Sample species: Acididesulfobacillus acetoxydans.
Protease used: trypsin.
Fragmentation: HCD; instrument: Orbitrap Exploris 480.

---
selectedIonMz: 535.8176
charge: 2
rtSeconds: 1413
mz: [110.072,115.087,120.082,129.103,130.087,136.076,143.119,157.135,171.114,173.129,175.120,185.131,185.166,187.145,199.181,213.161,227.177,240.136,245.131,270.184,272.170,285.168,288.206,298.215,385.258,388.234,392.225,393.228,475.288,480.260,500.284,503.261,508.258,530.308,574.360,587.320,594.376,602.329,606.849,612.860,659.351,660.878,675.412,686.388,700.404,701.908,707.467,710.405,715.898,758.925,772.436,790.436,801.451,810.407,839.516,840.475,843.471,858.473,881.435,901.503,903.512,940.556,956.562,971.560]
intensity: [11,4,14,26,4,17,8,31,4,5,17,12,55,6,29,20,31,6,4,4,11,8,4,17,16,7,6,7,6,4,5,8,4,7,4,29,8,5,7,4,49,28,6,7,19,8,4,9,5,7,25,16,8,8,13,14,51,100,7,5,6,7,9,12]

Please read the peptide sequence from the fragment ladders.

For the precursor at m/z 535.8176 in charge state 2+, the neutral mass is 1069.621 Da.

y ladder (C-terminus first), start = water + proton (19.018):
y1 175.120: +156.102 = R
y2 272.170: +97.050 = P
y3 385.258: +113.088 = L/I
y4 500.284: +115.026 = D
y5 587.320: +87.036 = S
y6 700.404: +113.084 = L/I
y7 801.451: +101.047 = T
y8 858.473: +57.022 = G
y9 971.560: +113.087 = L/I
Spacing between the final y ion and MH+: 99.07 = V

The b ions, taken from the N-terminus, build up from a proton (1.007):
b2 213.161: +212.154 = a gap, perhaps L/I + V
b3 270.184: +57.023 = G

Calculated mass 1069.613 Da; matched peptide VLGTLSDIPR. The mass differences alone cannot distinguish L from I.

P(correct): 99%
Peak annotations: y(1) = 175.120; a(2) = 185.166; b(2) = 213.161; b(3) = 270.184; y(2) = 272.170; y(3) = 385.258; y(7)-H2O++ = 392.225; y(4) = 500.284; y(5) = 587.320; y(6) = 700.404; y(7) = 801.451; y(8) = 858.473; y(9) = 971.560
Probable second peptide in the scan: EKVLAYLDTVEKAK (3+, m/z 536.31): y(4) = 475.288; y(5) = 574.360; y(6) = 675.412; y(7) = 790.436